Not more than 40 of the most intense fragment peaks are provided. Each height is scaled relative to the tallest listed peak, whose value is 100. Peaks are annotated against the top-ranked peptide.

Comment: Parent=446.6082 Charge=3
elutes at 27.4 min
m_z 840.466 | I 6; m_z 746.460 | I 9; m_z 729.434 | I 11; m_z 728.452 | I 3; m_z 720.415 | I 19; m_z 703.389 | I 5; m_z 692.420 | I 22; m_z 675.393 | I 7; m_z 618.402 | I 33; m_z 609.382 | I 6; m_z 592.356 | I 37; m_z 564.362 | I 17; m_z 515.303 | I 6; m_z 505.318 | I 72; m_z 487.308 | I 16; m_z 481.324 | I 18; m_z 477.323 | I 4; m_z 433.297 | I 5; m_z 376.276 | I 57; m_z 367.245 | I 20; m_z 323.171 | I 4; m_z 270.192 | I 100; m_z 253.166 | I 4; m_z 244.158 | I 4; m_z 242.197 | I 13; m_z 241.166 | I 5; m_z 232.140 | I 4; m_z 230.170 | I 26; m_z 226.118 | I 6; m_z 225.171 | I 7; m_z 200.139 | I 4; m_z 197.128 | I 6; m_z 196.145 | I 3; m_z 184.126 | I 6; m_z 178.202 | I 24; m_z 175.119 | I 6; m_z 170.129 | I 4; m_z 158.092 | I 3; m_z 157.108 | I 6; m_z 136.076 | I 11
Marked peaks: y1 +K(tmt) 376.276, y2 +E 505.318, y2++ 253.166, y3 +I 618.402, y4 +Q 746.460, b2 +RL 270.192, b3 +P 367.245, b3++ 184.126, b5 +PQ 592.356, b6 +Q 720.415, y2-H2O 487.308, y2-H2O++ 244.158, y4-H2O 728.452, y4-NH3 729.434, b3-H2O++ 175.119, b6-NH3 703.389, a2 242.197, a5 564.362, a6 692.420, PQ internal 226.118, PPQ internal 323.171, whole tag 230.170
Candidates:
1. RLPPQQIEK(tmt) (99%)
Precursor mass error: -0.2 ppm
Explained intensity: 79%
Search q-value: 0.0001

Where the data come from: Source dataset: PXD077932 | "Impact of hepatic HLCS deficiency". Organism: Mus musculus. Sample details: run type: fraction series; material: liver; genotype: Hlcs floxed; time: 24 h fasted; tmt mix: eGFP-injected control and iCre-injected Hlcs liver knockout; fraction: 19. Protease used: trypsin. Instrument = Orbitrap Fusion Lumos; fragmentation = HCD.